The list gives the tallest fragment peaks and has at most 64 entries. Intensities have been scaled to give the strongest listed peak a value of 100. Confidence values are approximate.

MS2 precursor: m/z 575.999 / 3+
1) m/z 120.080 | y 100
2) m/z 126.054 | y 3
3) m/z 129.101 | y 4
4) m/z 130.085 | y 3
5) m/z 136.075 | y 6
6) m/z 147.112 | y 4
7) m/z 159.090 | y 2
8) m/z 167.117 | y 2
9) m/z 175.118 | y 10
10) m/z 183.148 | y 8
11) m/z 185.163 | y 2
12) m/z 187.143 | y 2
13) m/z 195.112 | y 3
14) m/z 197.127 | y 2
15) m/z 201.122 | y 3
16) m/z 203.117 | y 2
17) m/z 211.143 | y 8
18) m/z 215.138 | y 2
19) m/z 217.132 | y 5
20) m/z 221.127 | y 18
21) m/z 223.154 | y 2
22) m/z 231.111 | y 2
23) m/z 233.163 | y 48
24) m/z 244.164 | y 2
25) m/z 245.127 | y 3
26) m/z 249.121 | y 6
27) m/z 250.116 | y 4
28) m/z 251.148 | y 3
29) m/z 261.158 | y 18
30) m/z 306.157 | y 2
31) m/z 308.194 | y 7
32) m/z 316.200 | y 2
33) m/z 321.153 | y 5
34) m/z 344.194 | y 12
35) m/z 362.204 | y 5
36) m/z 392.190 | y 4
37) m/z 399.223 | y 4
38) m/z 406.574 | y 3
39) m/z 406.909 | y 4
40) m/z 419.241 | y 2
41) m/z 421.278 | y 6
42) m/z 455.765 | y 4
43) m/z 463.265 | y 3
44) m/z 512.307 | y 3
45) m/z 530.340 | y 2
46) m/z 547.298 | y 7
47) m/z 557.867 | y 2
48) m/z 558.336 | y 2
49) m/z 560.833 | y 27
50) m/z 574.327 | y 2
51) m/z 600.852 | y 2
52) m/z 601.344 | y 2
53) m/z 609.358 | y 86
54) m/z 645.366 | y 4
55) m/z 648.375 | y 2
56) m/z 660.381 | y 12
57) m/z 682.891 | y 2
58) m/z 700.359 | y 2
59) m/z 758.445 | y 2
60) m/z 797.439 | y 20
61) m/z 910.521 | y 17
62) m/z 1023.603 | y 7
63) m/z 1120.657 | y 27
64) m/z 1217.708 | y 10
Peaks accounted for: y1 at 175.118 | y2 at 306.157 | y3 at 419.241 | y4 at 547.298 | y5 at 660.381 | y6 at 797.439 | y6++ at 399.223 | y7 at 910.521 | y7++ at 455.765 | y8 at 1023.603 | y8++ at 512.307 | y9 at 1120.657 | y9++ at 560.833 | y10 at 1217.708 | y10++ at 609.358 | y11++ at 682.891 | b2 at 261.158 | b3 at 362.204 | b3-H2O at 344.194 | b11-H2O++ at 645.366 | a2 at 233.163 | internal PP-CO at 167.117 | internal PI-CO at 183.148 | internal LT-CO at 187.143 | internal PP at 195.112 | internal LT-H2O at 197.127 | internal PI at 211.143 | internal LT at 215.138 | internal FP-CO at 217.132 | internal TF-CO at 221.127 | internal LH-CO at 223.154 | internal TF-H2O at 231.111 | internal FP at 245.127 | internal TF at 249.121 | internal LH at 251.148 | internal PPI at 308.194 | internal PPIL at 421.278 | internal PPILH at 558.336 | imm. F at 120.080
Peptide matches:
  FLTFPPILHLQLMR 0.99
Matched intensity: 88% | Bond coverage: 12 of 13 | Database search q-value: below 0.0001 | Protein: Ubiquitin carboxyl-terminal hydrolase 7 (USP7, A0A671XK44) | Location: 399-412 | Taxon: Sparus aurata | Measured neutral mass: 1724.975 Da

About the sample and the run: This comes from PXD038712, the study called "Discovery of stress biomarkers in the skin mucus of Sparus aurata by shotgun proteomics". This one is from Sparus aurata. Experimental condition: material: skin mucus; treatment: hypoxia. Proteolysis was carried out with trypsin. Source instrument: Q Exactive.